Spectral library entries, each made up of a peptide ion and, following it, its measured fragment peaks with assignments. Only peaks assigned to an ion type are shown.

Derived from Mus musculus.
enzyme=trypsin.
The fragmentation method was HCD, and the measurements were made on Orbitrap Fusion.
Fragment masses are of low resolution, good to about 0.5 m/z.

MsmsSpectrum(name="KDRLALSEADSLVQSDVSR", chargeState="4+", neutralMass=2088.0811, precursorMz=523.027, mz=[175.13,244.13,262.12,346.22,361.18,395.75,457.43,476.18,492.62,550.41,563.22,593.92,641.46,650.48,674.29,691.28,692.33,753.52,784.48,790.34], intensity=[13,14,15,9,34,8,11,24,11,36,80,93,42,67,32,100,31,7,8,16], ann=["y(1)","b(2)","y(2)","y(6)^2","y(3)","y(7)^2","b(8)^2","y(4)","b(9)^2","b(10)^2","y(5)","b(11)^2","b(12)-H2O^2","b(12)^2","y(6)-NH3","y(6)","y(6)+i","y(14)^2","b(7)","y(7)"])
Confidence: near certain